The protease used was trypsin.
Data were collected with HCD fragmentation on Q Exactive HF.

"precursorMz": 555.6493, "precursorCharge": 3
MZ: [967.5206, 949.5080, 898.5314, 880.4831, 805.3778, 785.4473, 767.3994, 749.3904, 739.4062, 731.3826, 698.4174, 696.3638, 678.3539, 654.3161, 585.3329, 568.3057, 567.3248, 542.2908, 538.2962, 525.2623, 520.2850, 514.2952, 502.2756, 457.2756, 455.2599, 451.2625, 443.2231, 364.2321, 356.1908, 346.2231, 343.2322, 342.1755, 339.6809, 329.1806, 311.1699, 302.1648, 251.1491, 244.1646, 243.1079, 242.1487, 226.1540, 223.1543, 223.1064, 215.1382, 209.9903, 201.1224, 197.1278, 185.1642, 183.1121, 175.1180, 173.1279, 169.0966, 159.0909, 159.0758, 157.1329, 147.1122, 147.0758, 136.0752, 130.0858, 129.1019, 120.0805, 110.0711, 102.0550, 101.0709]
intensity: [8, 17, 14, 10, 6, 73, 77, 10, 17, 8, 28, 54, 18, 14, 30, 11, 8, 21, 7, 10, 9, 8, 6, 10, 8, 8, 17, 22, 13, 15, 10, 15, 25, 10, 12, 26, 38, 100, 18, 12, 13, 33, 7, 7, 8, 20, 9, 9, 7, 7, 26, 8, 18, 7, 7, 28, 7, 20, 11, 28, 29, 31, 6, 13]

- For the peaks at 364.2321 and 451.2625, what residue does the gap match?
  Measured gap 87.0304 versus residue mass 87.0320: a match to serine (S).

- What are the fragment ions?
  {"y1": 147.1122, "y2": 244.1646, "y3": 343.2322, "y4": 457.2756, "y5": 585.3329, "y6": 698.4174, "y7": 785.4473, "y8": 898.5314, "b2": 251.1491, "b3": 364.2321, "b4": 451.2625, "b5": 538.2962, "b7": 696.3638, "b8": 767.3994, "b9": 880.4831, "b10": 967.5206, "y1-H2O": 129.1019, "y1-NH3": 130.0858, "y2-H2O": 226.1540, "y5-NH3": 568.3057, "b3-H2O": 346.2231, "b5-H2O": 520.2850, "b6-H2O++": 311.1699, "b7-H2O": 678.3539, "b7-H2O++": 339.6809, "b8-H2O": 749.3904, "b10-H2O": 949.5080, "a2": 223.1543, "a8": 739.4062, "int. TG": 159.0758, "int. IS-CO": 173.1279, "int. IS-H2O": 183.1121, "int. VP": 197.1278, "int. IS": 201.1224, "int. LQ": 242.1487, "int. QN": 243.1079, "int. SLQ": 329.1806, "int. QNV": 342.1755, "int. LQN": 356.1908, "int. SLQN": 443.2231, "int. LQNV": 455.2599, "Q immonium": 101.0709, "H immonium": 110.0711}

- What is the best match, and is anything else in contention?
  #1 HIISSTGALSLQNVPK (confidence 0.99)

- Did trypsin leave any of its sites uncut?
  There are none.

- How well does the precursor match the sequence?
  Error +0.2 ppm vs. calculated m/z 555.6492.